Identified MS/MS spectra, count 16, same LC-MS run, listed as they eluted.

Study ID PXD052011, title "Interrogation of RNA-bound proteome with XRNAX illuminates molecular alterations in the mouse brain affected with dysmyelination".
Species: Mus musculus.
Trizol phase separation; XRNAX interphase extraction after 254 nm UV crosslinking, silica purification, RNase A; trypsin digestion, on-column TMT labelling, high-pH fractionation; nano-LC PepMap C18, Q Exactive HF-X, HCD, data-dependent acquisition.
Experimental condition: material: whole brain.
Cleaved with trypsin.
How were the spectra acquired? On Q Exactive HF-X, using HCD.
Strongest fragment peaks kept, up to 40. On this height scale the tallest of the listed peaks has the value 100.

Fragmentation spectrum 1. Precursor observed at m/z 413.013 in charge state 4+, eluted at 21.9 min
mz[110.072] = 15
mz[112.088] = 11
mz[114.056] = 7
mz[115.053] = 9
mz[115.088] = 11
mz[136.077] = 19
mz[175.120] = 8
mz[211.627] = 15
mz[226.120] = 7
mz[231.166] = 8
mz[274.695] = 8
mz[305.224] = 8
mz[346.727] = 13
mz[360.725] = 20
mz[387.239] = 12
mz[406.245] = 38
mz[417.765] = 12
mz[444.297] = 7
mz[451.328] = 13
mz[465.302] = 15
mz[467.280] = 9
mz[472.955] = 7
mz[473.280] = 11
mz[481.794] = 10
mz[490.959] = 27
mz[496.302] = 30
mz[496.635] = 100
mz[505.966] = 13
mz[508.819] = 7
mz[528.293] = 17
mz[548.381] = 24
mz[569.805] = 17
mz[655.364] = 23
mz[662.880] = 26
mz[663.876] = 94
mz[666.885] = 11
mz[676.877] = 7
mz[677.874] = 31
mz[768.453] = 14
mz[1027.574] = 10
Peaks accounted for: 451.328 (y1 +K[+304.2071]), 548.381 (y2 +P), 274.695 (y2++), 465.302 (y5++ +PQR), 508.819 (y6++ +S), 231.166 (b1++ +[+304.2071]-R), 360.725 (b4++ +ATS), 473.280 (b6++ +PQ), 112.088 (imm(R-NH3))
Putative peptide: [+304.2071]-RATSPQRPK[+304.2071] (0.90)
Matched intensity: 16%
Organism: Mus musculus
Precursor neutral mass: 1648.023 Da

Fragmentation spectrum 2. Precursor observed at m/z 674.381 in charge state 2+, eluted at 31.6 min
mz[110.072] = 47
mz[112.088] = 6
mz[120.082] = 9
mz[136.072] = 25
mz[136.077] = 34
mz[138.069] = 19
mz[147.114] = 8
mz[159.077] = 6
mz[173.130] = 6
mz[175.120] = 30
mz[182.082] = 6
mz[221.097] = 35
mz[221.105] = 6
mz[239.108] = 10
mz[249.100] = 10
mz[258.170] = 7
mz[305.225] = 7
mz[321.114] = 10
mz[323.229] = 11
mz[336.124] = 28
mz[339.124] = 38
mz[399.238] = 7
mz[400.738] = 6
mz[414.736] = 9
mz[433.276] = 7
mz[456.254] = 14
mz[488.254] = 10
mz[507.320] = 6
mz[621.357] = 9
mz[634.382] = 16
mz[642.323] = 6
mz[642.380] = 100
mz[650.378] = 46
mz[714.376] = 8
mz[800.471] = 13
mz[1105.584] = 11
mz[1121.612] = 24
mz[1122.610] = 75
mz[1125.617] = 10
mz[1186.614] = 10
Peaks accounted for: 175.120 (y1 +R), 714.376 (y6), 634.382 (b3 +[+304.2071]-TLD), 414.736 (b5++ +GH), 488.254 (b6++ +M[+15.9949]), 650.378 (y6-CH4SO), 642.380 (parent-CH4SO++), 110.072 (imm(H)), 112.088 (imm(R-NH3))
Putative peptide: [+304.2071]-TLDGHM[+15.9949]VVR (0.95)
Matched intensity: 37%
Organism: Mus musculus
Precursor neutral mass: 1346.747 Da

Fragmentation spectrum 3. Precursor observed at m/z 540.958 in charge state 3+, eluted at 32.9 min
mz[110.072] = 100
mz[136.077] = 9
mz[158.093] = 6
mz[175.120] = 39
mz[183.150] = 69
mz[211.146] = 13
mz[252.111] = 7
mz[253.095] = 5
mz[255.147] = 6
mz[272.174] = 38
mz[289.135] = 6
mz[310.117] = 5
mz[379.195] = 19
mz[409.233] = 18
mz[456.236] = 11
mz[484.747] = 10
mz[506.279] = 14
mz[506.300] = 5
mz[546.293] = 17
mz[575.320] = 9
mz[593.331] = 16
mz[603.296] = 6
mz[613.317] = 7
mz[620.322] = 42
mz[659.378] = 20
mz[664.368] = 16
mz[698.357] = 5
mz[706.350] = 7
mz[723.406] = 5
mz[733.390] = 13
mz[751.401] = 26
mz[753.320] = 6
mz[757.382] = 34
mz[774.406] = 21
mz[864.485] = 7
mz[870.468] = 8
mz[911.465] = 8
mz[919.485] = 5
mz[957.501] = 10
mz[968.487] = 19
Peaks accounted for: 175.120 (y1 +R), 506.279 (y4 +SLM), 620.322 (y5 +N), 757.382 (y6 +H), 379.195 (y6++), 870.468 (y7 +L), 957.501 (y8 +S), 593.331 (b4), 664.368 (b5 +A), 751.401 (b6 +S), 864.485 (b7 +L), 158.093 (y1-NH3), 289.135 (y2-NH3), 603.296 (y5-NH3), 575.320 (b4-H2O), 733.390 (b6-H2O), 252.111 (HN internal), 110.072 (imm(H))
Putative peptide: [+304.2071]-GGSSASLHNSLMR (0.99)
Matched intensity: 55%
Organism: Mus musculus
Precursor neutral mass: 1619.852 Da

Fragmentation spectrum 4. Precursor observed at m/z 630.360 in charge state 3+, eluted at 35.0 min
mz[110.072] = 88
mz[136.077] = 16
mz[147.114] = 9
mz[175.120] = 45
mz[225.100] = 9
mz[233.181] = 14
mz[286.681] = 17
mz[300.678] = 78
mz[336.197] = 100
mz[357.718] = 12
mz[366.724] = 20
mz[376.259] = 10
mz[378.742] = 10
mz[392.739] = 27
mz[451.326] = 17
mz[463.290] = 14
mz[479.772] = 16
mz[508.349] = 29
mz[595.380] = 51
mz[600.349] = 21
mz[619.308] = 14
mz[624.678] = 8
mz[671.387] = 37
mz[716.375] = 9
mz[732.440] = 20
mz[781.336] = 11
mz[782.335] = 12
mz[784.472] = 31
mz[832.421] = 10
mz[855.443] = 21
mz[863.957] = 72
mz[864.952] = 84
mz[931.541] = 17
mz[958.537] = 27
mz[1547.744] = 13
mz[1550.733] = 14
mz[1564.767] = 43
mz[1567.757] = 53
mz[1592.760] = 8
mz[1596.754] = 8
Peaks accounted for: 451.326 (y1 +K[+304.2071]), 508.349 (y2 +G), 595.380 (y3 +S), 732.440 (y4 +H), 366.724 (y4++), 958.537 (y6 +PE), 479.772 (y6++), 376.259 (b1 +[+304.2071]-A), 463.290 (b2 +S), 600.349 (b3 +H), 300.678 (b3++), 671.387 (b4 +A), 336.197 (b4++), 784.472 (b5 +L), 392.739 (b5++), 931.541 (b6 +F), 357.718 (y4-H2O++), 225.100 (SH internal), 110.072 (imm(H))
Putative peptide: [+304.2071]-ASHALFPEHSGK[+304.2071] (0.99)
Matched intensity: 56%
Organism: Mus musculus
Precursor neutral mass: 1888.058 Da

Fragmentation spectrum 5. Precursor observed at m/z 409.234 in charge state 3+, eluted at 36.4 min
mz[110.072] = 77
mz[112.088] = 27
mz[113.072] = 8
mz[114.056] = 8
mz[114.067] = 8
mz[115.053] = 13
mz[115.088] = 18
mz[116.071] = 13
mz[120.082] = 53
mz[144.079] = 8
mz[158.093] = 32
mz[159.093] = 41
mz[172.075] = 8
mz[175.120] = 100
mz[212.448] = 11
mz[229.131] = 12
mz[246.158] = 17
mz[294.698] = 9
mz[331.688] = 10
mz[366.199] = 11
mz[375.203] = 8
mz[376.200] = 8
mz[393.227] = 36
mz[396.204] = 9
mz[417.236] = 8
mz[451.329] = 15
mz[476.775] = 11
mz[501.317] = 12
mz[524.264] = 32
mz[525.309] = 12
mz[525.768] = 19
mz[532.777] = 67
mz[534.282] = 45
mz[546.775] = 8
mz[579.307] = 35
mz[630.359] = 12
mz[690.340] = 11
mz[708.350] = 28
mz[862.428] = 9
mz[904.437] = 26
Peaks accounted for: 175.120 (y1 +R), 246.158 (y2 +A), 393.227 (y3 +F), 579.307 (y4 +W), 708.350 (y5 +E), 417.236 (b4++), 158.093 (y1-NH3), 229.131 (y2-NH3), 376.200 (y3-NH3), 690.340 (y5-H2O), 501.317 (b2-NH3), 630.359 (b3-NH3), 112.088 (imm(R-NH3)), 120.082 (imm(F)), 159.093 (imm(W))
Putative peptide: [+304.2071]-GREWFAR (0.99)
Matched intensity: 48%
Precursor neutral mass: 1224.680 Da

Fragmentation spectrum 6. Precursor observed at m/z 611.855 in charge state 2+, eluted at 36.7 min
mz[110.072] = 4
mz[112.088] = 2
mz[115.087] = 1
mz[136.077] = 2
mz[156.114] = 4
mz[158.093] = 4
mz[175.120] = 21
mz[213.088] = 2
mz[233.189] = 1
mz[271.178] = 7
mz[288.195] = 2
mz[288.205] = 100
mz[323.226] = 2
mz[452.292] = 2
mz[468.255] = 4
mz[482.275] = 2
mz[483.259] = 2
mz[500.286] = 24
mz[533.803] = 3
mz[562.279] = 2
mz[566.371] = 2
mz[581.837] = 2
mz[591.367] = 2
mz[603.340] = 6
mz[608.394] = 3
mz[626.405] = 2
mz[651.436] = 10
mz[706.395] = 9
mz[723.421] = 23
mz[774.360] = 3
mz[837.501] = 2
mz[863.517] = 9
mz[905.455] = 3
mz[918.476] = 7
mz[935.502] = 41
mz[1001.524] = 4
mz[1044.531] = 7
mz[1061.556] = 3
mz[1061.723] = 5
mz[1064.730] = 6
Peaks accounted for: 175.120 (y1 +R), 288.205 (y2 +L), 500.286 (y4 +PD), 452.292 (b1 +[+304.2071]-F), 608.394 (b2 +R), 723.421 (b3 +D), 935.502 (b5 +PD), 468.255 (b5++), 158.093 (y1-NH3), 271.178 (y2-NH3), 482.275 (y4-H2O), 483.259 (y4-NH3), 591.367 (b2-NH3), 706.395 (b3-NH3), 918.476 (b5-NH3), 603.340 (parent-NH3++), 213.088 (DP internal), 112.088 (imm(R-NH3))
Putative peptide: [+304.2071]-FRDPDLR (0.95)
Matched intensity: 76%
Precursor neutral mass: 1221.695 Da

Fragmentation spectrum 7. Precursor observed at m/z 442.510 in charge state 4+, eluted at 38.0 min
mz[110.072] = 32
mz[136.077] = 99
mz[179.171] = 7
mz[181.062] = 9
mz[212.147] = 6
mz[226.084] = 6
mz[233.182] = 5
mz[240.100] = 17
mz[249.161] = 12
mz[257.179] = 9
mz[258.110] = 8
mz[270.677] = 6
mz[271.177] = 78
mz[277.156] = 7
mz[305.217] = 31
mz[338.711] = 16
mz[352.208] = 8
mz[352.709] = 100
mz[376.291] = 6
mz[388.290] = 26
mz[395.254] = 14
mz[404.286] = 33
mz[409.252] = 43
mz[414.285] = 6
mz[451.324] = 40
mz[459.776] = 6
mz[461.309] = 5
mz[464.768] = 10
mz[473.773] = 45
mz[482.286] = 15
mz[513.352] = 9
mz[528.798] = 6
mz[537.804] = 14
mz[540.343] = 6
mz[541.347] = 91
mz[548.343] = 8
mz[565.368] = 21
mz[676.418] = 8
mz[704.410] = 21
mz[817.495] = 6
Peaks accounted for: 451.324 (y1 +K[+304.2071]), 565.368 (y2 +N), 404.286 (b1 +[+304.2071]-V), 541.347 (b2 +H), 271.177 (b2++), 704.410 (b3 +Y), 352.709 (b3++), 817.495 (b4 +L), 409.252 (b4++), 473.773 (b5++ +E), 537.804 (b6++ +Q), 548.343 (y2-NH3), 464.768 (b5-H2O++), 528.798 (b6-H2O++), 376.291 (a1), 513.352 (a2), 676.418 (a3), 240.100 (EQ-H2O internal), 249.161 (YL-CO internal), 258.110 (EQ internal), 277.156 (YL internal), 110.072 (imm(H)), 136.077 (imm(Y)), 305.217 (tag ion)
Putative peptide: [+304.2071]-VHYLEQQNK[+304.2071] (0.99)
Matched intensity: 83%
Organism: Mus musculus
Precursor neutral mass: 1766.011 Da

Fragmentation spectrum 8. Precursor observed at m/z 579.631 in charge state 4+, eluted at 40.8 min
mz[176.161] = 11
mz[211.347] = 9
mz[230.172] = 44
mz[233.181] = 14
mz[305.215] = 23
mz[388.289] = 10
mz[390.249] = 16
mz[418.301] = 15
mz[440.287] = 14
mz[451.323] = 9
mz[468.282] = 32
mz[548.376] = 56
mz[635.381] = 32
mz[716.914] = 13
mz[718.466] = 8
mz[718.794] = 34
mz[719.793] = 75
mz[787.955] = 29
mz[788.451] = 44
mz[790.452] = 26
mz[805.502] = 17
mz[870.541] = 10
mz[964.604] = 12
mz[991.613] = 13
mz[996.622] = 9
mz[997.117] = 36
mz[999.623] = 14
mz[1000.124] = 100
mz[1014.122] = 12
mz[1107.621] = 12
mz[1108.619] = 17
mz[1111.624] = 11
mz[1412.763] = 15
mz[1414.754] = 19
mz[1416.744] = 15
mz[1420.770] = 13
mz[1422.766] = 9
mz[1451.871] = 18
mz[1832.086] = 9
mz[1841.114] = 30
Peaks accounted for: 451.323 (y1 +K[+304.2071]), 548.376 (y2 +P), 418.301 (b1 +[+304.2071]-L), 305.215 (tag ion)
Putative peptide: [+304.2071]-LGVK[+304.2071]EEAK[+304.2071]PK[+304.2071] (0.90)
Matched intensity: 11%
Organism: Mus musculus
Precursor neutral mass: 2314.495 Da

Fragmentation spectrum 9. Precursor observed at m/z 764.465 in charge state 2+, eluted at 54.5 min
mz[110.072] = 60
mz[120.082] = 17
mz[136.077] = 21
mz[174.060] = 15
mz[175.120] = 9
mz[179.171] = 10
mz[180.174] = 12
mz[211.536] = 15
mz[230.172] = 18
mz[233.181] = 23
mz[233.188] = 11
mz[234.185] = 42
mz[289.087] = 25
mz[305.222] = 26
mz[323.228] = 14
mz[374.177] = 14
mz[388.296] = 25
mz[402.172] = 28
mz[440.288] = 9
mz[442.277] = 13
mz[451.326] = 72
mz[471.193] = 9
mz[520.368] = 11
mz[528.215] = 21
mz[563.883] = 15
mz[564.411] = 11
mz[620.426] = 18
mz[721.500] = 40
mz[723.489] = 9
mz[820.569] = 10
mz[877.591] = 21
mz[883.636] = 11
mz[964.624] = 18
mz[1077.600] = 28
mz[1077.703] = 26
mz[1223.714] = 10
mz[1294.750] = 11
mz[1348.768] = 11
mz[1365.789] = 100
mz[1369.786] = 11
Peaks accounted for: 451.326 (y1 +K[+304.2071]), 883.636 (y2 +K[+304.2071]), 520.368 (y4++ +GV), 563.883 (y5++ +S), 620.426 (y6++ +L), 174.060 (b1 +[+42.0106]-M), 289.087 (b2 +D), 402.172 (b3 +L), 1077.600 (b7), 471.193 (b4-H2O), 528.215 (b5-H2O), 374.177 (a3)
Putative peptide: [+42.0106]-MDLSGVK[+304.2071]K[+304.2071] (0.99)
Matched intensity: 31%
Organism: Mus musculus
Precursor neutral mass: 1526.915 Da

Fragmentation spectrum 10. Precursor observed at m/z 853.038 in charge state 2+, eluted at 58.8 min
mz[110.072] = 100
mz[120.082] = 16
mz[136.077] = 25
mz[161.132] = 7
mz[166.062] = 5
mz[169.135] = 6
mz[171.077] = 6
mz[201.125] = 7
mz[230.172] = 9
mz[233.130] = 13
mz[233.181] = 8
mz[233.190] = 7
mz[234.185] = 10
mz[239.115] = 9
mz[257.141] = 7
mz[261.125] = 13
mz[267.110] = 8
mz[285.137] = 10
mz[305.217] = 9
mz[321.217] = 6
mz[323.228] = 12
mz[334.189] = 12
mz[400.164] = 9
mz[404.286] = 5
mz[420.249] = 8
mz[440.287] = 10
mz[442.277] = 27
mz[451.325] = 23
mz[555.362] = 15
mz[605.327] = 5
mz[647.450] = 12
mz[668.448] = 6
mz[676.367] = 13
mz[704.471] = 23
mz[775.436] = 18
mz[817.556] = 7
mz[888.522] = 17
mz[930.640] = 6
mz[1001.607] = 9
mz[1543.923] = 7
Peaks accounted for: 451.325 (y1 +K[+304.2071]), 647.450 (y3 +PV), 704.471 (y4 +G), 817.556 (y5 +L), 930.640 (y6 +L), 420.249 (b1 +[+304.2071]-D), 605.327 (b3 +QG), 676.367 (b4 +A), 775.436 (b5 +V), 888.522 (b6 +L), 1001.607 (b7 +L), 305.217 (tag ion)
Putative peptide: [+304.2071]-DQGAVLLGPVK[+304.2071] (0.99)
Matched intensity: 29%
Organism: Mus musculus
Precursor neutral mass: 1704.061 Da

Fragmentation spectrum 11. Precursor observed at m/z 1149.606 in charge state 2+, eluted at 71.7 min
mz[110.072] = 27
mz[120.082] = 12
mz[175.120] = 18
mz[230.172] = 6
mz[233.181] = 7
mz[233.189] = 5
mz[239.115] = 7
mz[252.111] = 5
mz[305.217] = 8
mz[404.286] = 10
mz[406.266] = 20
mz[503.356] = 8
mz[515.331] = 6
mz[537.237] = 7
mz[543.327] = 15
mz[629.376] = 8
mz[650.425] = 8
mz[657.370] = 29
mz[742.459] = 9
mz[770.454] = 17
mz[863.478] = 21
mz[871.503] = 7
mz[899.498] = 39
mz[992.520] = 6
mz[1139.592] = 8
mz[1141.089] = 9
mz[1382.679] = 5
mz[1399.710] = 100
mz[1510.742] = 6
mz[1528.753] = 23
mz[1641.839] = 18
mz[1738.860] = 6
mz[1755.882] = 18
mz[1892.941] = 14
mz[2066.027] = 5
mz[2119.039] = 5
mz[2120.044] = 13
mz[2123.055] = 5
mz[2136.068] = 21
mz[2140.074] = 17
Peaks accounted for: 175.120 (y1 +R), 629.376 (y5), 863.478 (y7 +SF), 992.520 (y8 +E), 1139.592 (y9 +F), 1399.710 (y11 +PY), 1528.753 (y12 +E), 1641.839 (y13 +L), 1755.882 (y14 +N), 1892.941 (y15 +H), 406.266 (b1 +[+304.2071]-T), 543.327 (b2 +H), 657.370 (b3 +N), 770.454 (b4 +L), 899.498 (b5 +E), 1382.679 (y11-NH3), 1510.742 (y12-H2O), 1738.860 (y14-NH3), 515.331 (a2), 742.459 (a4), 871.503 (a5), 1141.089 (parent-NH3++), 252.111 (HN internal), 537.237 (EPYF internal), 110.072 (imm(H)), 120.082 (imm(F)), 305.217 (tag ion)
Putative peptide: [+304.2071]-THNLEPYFESFINNLR (0.99)
Matched intensity: 80%
Organism: Homo sapiens
Precursor neutral mass: 2297.197 Da

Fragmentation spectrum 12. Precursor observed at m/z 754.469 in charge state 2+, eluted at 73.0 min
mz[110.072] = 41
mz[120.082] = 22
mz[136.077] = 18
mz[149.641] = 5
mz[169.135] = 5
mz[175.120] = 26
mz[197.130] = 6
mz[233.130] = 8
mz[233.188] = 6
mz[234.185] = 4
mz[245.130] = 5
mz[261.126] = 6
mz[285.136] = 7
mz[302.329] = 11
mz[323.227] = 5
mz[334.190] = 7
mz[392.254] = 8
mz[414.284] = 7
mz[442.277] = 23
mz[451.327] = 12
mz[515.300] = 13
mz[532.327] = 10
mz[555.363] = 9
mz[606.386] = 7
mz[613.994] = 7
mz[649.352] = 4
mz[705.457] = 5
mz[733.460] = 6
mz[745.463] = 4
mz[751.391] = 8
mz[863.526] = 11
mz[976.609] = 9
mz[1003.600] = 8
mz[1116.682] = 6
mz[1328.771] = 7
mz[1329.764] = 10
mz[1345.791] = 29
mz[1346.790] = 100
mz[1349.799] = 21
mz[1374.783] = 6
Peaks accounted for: 175.120 (y1 +R), 532.327 (y4 +PFL), 1003.600 (y9), 1116.682 (y10 +I), 392.254 (b1 +[+304.2071]-S), 606.386 (b3 +IT), 705.457 (b4 +V), 863.526 (b6 +SA), 976.609 (b7 +L), 515.300 (y4-NH3), 745.463 (parent-H2O++), 120.082 (imm(F))
Putative peptide: [+304.2071]-SITVSALPFLR (0.99)
Matched intensity: 25%
Organism: Mus musculus
Precursor neutral mass: 1506.923 Da

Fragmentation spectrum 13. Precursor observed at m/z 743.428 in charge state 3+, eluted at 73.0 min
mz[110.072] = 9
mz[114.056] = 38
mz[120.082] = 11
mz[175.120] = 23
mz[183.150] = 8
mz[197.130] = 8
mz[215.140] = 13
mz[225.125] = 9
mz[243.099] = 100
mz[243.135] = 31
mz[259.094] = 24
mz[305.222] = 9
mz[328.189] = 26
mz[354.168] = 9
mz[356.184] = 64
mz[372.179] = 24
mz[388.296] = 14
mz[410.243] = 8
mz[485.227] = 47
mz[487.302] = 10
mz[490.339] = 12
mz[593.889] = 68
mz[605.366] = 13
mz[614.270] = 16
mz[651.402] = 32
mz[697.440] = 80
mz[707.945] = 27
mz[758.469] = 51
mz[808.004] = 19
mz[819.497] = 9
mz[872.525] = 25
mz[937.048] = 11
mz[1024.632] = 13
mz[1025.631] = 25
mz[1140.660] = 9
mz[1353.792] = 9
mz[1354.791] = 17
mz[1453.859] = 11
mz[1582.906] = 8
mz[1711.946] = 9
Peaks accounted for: 175.120 (y1 +R), 487.302 (y4 +QAL), 697.440 (y6 +PL), 593.889 (y8++ +GK[+304.2071]), 651.402 (y9++ +D), 707.945 (y10++ +L), 758.469 (y11++ +T), 808.004 (y12++ +V), 872.525 (y13++ +E), 937.048 (y14++ +E), 114.056 (b1 +[+42.0106]-A), 243.099 (b2 +E), 356.184 (b3 +L), 485.227 (b4 +E), 614.270 (b5 +E), 328.189 (a3), 197.130 (TL-H2O internal), 215.140 (TL internal), 225.125 (EL-H2O internal), 243.135 (EL internal), 259.094 (EE internal), 354.168 (ELE-H2O internal), 372.179 (ELE internal), 410.243 (PLQA internal), 490.339 (GK[+304.2071] internal), 605.366 (DGK[+304.2071] internal)
Putative peptide: [+42.0106]-AELEEVTLDGK[+304.2071]PLQALR (0.99)
Matched intensity: 83%
Organism: Mus musculus
Precursor neutral mass: 2227.262 Da

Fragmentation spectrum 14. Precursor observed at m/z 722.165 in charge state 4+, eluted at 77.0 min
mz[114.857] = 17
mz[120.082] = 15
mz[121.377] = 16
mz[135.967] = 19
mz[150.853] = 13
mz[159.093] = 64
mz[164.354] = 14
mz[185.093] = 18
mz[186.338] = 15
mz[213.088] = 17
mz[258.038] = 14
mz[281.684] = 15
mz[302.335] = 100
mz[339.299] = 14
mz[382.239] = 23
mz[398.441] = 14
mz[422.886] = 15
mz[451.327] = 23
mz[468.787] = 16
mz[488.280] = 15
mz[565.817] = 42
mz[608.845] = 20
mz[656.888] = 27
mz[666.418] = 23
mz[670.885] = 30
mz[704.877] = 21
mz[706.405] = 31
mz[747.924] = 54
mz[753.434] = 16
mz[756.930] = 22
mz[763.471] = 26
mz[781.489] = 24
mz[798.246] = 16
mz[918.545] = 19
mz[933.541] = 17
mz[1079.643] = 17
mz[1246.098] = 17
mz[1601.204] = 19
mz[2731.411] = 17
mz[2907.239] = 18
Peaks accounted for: 451.327 (y1 +K[+304.2071]), 666.418 (y3 +SQ), 763.471 (y4 +P), 382.239 (y4++), 488.280 (y6++ +PD), 781.489 (b4), 918.545 (b5 +H), 565.817 (b7++ +PD), 670.885 (b9++ +PI), 706.405 (b10++ +A), 756.930 (b11++ +T), 281.684 (y2-NH3++), 747.924 (b11-H2O++), 185.093 (PS internal), 213.088 (PD internal), 159.093 (imm(W))
Putative peptide: [+304.2071]-LYSLHPDPIATWLVPDPSQK[+304.2071] (0.99)
Matched intensity: 48%
Organism: Mus musculus
Precursor neutral mass: 2884.631 Da

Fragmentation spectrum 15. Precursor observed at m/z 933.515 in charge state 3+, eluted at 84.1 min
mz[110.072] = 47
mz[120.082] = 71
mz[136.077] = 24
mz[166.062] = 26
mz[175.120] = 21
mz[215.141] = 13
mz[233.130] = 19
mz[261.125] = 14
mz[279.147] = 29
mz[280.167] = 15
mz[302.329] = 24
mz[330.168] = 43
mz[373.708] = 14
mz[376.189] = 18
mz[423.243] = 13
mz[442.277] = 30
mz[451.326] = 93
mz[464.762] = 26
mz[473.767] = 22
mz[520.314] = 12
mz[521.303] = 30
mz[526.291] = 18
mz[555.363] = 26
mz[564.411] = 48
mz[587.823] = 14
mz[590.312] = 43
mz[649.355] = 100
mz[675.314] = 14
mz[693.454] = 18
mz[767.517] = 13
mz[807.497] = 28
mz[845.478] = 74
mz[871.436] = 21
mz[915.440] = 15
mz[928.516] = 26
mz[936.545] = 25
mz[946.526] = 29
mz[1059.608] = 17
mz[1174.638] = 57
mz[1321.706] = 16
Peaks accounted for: 451.326 (y1 +K[+304.2071]), 564.411 (y2 +I), 693.454 (y3 +E), 807.497 (y4 +N), 936.545 (y5 +E), 520.314 (b2 +[+304.2071]-SQ), 649.355 (b3 +E), 845.478 (b5 +PV), 946.526 (b6 +T), 1059.608 (b7 +L), 1174.638 (b8 +D), 1321.706 (b9 +F), 928.516 (b6-H2O), 215.141 (TL internal), 330.168 (TLD internal), 376.189 (LDF internal), 526.291 (PVTLD internal), 120.082 (imm(F))
Putative peptide: [+304.2071]-SQEPVTLDFLDAELENEIK[+304.2071] (0.99)
Matched intensity: 58%
Organism: Mus musculus
Precursor neutral mass: 2797.523 Da

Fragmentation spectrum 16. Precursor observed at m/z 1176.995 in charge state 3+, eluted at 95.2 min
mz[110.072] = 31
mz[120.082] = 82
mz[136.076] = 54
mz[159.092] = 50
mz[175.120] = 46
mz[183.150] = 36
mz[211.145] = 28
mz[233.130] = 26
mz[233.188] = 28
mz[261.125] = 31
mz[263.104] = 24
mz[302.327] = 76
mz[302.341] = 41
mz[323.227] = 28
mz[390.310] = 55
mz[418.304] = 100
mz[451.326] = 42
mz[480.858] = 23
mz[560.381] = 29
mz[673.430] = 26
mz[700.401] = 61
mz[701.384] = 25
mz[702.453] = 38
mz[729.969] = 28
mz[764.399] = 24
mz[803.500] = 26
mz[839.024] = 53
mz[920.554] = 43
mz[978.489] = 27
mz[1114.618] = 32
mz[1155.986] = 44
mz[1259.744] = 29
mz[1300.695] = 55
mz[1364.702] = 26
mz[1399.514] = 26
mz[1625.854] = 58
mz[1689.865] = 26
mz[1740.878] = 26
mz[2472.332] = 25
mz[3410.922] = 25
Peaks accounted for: 175.120 (y1 +R), 764.399 (y6), 978.489 (y8 +VD), 1364.702 (y11 +WSI), 1689.865 (y14 +PLD), 418.304 (b1 +[+304.2071]-I), 560.381 (b5++), 673.430 (b7++ +PE), 729.969 (b8++ +L), 803.500 (b9++ +F), 839.024 (b10++ +A), 920.554 (b11++ +Y), 700.401 (y6-CH4SO), 1114.618 (y10-CH4SO), 1300.695 (y11-CH4SO), 390.310 (a1), 183.150 (PL-CO internal), 211.145 (PL internal), 233.130 (YP-CO internal), 261.125 (YP internal), 702.453 (PTAK[+304.2071] internal), 120.082 (imm(F)), 136.076 (imm(Y)), 159.092 (imm(W))
Putative peptide: [+304.2071]-IPTAK[+304.2071]PELFAYPLDWSIVDSILM[+15.9949]ER (0.90)
Matched intensity: 64%
Organism: Mus musculus
Precursor neutral mass: 3527.963 Da